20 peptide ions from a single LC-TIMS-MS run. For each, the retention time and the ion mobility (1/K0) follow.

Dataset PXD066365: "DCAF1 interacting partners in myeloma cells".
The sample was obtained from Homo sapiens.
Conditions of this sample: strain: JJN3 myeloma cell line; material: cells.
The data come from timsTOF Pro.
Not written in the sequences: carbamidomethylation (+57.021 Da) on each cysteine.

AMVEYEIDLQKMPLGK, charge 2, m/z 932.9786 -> 1/K0 1.161, RT 89.5 min
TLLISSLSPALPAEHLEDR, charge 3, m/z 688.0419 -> 1/K0 0.929, RT 94.2 min
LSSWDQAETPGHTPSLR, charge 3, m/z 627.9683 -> 1/K0 0.865, RT 61.0 min
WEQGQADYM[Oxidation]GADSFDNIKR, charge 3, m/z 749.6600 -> 1/K0 0.864, RT 63.9 min
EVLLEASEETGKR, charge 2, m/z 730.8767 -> 1/K0 0.985, RT 45.9 min
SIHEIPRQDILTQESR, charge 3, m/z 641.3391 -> 1/K0 0.818, RT 53.9 min
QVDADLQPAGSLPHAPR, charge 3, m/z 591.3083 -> 1/K0 0.899, RT 60.2 min
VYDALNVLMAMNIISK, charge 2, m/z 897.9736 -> 1/K0 1.117, RT 113.0 min
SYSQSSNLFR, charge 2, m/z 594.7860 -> 1/K0 0.883, RT 49.8 min
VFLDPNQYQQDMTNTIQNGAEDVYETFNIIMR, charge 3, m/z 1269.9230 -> 1/K0 1.195, RT 118.9 min
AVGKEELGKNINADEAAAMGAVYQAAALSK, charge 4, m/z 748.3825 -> 1/K0 1.026, RT 95.9 min
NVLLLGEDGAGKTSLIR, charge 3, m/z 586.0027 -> 1/K0 0.874, RT 79.4 min
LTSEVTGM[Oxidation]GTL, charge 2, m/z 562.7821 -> 1/K0 0.848, RT 48.3 min
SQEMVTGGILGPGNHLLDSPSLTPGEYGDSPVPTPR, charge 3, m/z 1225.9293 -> 1/K0 1.117, RT 98.4 min
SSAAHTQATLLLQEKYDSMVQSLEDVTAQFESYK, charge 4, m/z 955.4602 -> 1/K0 1.105, RT 112.3 min
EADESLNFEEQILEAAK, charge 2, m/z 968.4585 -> 1/K0 1.083, RT 100.1 min
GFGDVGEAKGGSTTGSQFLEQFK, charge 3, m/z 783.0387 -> 1/K0 0.909, RT 86.0 min
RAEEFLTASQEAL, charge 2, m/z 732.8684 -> 1/K0 0.979, RT 75.0 min
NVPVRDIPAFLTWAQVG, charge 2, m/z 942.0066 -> 1/K0 1.122, RT 107.8 min
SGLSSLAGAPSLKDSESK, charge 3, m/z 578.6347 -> 1/K0 0.779, RT 59.5 min